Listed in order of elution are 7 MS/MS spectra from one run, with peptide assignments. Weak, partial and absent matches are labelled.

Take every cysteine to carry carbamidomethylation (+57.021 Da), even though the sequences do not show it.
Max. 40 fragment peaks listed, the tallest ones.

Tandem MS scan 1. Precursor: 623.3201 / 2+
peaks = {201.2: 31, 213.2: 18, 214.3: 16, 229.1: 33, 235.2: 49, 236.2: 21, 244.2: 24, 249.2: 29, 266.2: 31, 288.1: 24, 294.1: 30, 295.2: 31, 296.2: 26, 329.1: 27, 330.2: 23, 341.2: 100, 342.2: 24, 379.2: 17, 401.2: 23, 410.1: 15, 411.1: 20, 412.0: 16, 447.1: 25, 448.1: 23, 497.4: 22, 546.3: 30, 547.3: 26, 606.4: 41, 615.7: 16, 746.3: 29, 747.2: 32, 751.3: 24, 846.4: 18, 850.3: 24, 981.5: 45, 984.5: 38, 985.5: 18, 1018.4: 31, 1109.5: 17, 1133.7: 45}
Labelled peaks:
447.1  y4
546.3  y5
746.3  y7
229.1  b2
401.2  b4
201.2  a2
First choice: IDGDVTVVNGEK
Certainty: probable
Mods: none; Mass error: +0.6 ppm; Backbone bonds with an ion: 5 of 11; Protein match: Anti-sigma-W factor RsiW (rsiW, Q45588)

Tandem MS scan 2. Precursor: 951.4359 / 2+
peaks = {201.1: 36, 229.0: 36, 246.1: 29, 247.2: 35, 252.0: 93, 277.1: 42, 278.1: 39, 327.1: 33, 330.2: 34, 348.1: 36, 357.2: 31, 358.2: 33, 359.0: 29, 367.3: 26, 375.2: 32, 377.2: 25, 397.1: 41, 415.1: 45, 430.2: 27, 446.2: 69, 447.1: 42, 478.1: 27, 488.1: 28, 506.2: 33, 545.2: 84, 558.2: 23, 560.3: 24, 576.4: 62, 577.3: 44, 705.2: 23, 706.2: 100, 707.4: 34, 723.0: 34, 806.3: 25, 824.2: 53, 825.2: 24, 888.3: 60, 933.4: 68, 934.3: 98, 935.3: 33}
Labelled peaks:
367.3  y3
824.2  y7
252.0  b2
415.1  b3
806.3  y7-H2O
397.1  b3-H2O
825.2  y7 iso1
First choice: HNYIGINEHPNDMYGK
Certainty: probable
Mods: none; Mass error: +2.4 ppm; Backbone bonds with an ion: 4 of 15; Protein match: Tyrosine--tRNA ligase 2 (tyrS2, P25151)

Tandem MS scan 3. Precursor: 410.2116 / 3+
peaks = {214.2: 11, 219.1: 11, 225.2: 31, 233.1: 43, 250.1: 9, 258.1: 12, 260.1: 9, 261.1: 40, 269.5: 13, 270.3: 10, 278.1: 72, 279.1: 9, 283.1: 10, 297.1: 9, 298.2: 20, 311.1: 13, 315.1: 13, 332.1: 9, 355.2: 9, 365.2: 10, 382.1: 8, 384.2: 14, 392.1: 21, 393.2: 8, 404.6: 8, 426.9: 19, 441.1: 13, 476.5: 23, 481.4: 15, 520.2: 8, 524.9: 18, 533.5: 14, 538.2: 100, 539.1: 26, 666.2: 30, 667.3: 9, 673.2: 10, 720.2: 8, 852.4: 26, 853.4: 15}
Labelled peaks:
441.1  y3
538.2  y4
269.5  y4++
666.2  y5
852.4  y6
426.9  y6++
250.1  a2
278.1  y2 or b2
476.5  y7++ or b7++
539.1  y4 iso1
667.3  y5 iso1
853.4  y6 iso1
First choice: YNVWKPYMK
Certainty: confident
Mods: none; Mass error: +1.6 ppm; Backbone bonds with an ion: 4 of 8; Protein match: Uncharacterized protein YrpD (yrpD, O05411)

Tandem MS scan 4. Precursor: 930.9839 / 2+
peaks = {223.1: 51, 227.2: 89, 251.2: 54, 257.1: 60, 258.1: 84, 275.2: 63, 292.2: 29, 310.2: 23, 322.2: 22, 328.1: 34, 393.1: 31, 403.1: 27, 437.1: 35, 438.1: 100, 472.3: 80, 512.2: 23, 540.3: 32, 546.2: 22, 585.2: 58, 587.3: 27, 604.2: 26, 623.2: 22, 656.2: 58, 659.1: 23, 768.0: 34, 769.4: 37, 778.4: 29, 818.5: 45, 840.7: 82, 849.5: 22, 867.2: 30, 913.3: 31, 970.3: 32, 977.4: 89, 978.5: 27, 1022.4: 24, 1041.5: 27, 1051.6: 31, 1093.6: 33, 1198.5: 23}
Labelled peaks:
251.2  b2
1093.6  b12
1022.4  y10-H2O
223.1  a2
437.1  y3 or b4
First choice: HLDAVTAIAGSGPAYVYR
Certainty: possible

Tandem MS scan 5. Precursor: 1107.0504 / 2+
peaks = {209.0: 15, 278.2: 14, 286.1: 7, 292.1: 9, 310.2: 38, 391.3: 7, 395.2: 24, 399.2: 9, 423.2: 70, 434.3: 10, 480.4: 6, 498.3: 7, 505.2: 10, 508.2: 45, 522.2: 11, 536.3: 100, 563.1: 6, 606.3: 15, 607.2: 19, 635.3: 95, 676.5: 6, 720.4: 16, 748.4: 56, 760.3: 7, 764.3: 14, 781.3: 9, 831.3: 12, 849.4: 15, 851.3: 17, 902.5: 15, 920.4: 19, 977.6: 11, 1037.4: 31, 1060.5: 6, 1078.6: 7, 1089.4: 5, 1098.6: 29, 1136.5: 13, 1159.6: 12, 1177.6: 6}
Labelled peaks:
434.3  y4
563.1  y5
676.5  y6
209.0  b2
395.2  b4
508.2  b5
781.3  b7
480.4  a5
764.3  b7-NH3 or y14-H2O++
First choice: HAADLCINGNTIQEIETSVK
Certainty: probable
Mods: only the fixed ones; Mass error: +3.1 ppm; Backbone bonds with an ion: 7 of 19; Protein match: DegV domain-containing protein YitS (yitS, P70945)

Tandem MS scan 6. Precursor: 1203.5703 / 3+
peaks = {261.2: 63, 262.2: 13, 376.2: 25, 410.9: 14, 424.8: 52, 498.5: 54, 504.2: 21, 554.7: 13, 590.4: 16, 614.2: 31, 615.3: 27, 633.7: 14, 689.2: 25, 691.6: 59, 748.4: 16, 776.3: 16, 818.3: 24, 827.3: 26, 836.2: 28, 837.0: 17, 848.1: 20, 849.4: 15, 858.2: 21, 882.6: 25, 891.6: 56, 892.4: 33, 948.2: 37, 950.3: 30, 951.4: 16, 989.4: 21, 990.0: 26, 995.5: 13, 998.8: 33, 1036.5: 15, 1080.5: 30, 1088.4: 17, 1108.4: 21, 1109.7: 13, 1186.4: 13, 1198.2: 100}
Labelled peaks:
261.2  y2
376.2  y3
504.2  y4
689.2  y6
836.2  y7
950.3  y8
614.2  b4
424.8  b6++
995.5  b7
498.5  b7++
1108.4  b8
554.7  b8++
590.4  b9++
633.7  b10++
691.6  b11++
776.3  b13++
827.3  b14++
891.6  b15++
948.2  b16++
998.8  b17++
1080.5  b18++
882.6  b15-H2O++
989.4  b17-H2O++
951.4  y8 iso1
First choice: FRYFPHFIASDLGTEITYFSEHNFGQQDNK
Certainty: confident
Mods: none; Mass error: +2.6 ppm; Backbone bonds with an ion: 19 of 29; Protein match: Kanosamine-6-phosphate phosphatase (ntdB, O07565)

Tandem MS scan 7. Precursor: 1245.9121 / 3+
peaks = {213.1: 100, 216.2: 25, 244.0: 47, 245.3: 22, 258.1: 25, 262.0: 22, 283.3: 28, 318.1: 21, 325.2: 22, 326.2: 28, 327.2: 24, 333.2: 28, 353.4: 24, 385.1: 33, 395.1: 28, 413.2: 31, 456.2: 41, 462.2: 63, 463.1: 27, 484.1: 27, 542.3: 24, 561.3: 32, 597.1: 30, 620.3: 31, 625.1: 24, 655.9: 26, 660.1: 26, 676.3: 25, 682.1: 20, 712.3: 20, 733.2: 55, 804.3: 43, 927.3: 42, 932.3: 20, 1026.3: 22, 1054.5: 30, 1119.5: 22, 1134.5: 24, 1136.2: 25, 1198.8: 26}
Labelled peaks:
333.2  y3
462.2  y4
561.3  y5
676.3  y6
733.2  y7
804.3  y8
932.3  y10
1134.5  y12
First choice: ILNNPFMEQYGDVDQALTYIEFDSGAAGDVEASR
Certainty: probable
Mods: none; Mass error: +2.6 ppm; Backbone bonds with an ion: 8 of 33; Protein match: scyllo-inositol 2-dehydrogenase (NAD(+)) (iolX, P40332)

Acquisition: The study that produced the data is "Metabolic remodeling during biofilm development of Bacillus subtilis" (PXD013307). The sample was prepared from Bacillus subtilis subsp. subtilis NCIB 3610 = ATCC 6051 = DSM 10. Conditions of this sample: strain: NCIB 3610; material: pellicle biofilm cells; time: 32 h. Protein cleavage by trypsin. Fragmentation by HCD. The fragment scans are low resolution (about ±0.5 m/z).